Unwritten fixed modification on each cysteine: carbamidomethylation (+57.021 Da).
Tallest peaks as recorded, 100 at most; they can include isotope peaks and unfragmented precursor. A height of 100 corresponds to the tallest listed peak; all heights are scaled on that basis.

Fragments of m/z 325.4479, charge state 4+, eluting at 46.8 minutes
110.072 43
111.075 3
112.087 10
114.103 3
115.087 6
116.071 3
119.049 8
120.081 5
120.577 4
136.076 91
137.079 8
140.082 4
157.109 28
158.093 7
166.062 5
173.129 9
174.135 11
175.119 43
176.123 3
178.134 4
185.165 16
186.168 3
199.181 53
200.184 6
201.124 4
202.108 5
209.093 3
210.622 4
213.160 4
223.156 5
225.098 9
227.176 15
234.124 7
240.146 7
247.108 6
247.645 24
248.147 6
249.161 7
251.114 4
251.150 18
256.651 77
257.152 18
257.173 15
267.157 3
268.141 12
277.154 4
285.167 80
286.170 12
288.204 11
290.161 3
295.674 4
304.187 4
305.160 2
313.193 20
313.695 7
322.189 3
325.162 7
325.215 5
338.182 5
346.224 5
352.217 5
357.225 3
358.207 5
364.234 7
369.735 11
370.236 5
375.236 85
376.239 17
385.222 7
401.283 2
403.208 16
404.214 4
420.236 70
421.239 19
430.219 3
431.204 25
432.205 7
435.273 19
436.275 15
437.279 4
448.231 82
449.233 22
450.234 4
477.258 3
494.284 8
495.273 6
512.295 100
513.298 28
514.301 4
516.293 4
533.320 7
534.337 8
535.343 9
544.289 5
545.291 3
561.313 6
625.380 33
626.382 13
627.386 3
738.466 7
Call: RQYLLLHSLR [very high]
PTMs: none
Monoisotopic mass: 1297.7619 Da
Matched intensity: 84%
Backbone bonds with an ion: 8 of 9
Taxon: Homo sapiens
Residues the ladder does not order: R1-Q2
Fragment assignments: y(4) at 512.295, Y immonium at 136.076, y(3) at 375.236, b(3) at 448.231, b(2) at 285.167, y(4) 2+ at 256.651, a(3) at 420.236, internal LL-CO at 199.181, H immonium at 110.072, y(1) at 175.119, y(5) at 625.380, y(4) isotope at 513.298, y(1)-H2O at 157.109, b(3)-NH3 at 431.204, y(4)-H2O 2+ at 247.645, b(3) isotope at 449.233, y(5) 2+ at 313.193, a(3) isotope at 421.239, internal LH at 251.150, y(4) 2+ isotope at 257.152, y(3) isotope at 376.239, internal LL at 227.176, a(2) at 257.173, y(5) isotope at 626.382, b(2)-NH3 at 268.141, b(2) isotope at 286.170, y(6) 2+ at 369.735, y(2) at 288.204, R-NH3 immonium at 112.087, internal HS at 225.098, internal SL-CO at 173.129, Y immonium isotope at 137.079, y(4)-H2O at 494.284, internal YL-CO at 249.161, y(6) at 738.466, b(3)-NH3 isotope at 432.205, y(1)-NH3 at 158.093, internal LLH at 364.234, a(4) at 533.320, y(5) 2+ isotope at 313.695, y(4)-NH3 at 495.273, y(4)-H2O 2+ isotope at 248.147, b(4) at 561.313, internal LL-CO isotope at 200.184, internal LH-CO at 223.156, internal LHS at 338.182, b(4)-NH3 at 544.289, y(3)-NH3 at 358.207, y(6) 2+ isotope at 370.236, y(4) 2nd isotope at 514.301, y(5)-H2O 2+ at 304.187, internal YL at 277.154, b(3) 2nd isotope at 450.234, internal SL at 201.124, b(3)-H2O at 430.219, y(1) isotope at 176.123, y(5) 2nd isotope at 627.386, b(4)-NH3 isotope at 545.291, H immonium isotope at 111.075, y(3)-H2O at 357.225, b(2)-H2O at 267.157

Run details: The sample analysed here came from Homo sapiens. The digesting enzyme was trypsin. Fragmentation type: HCD.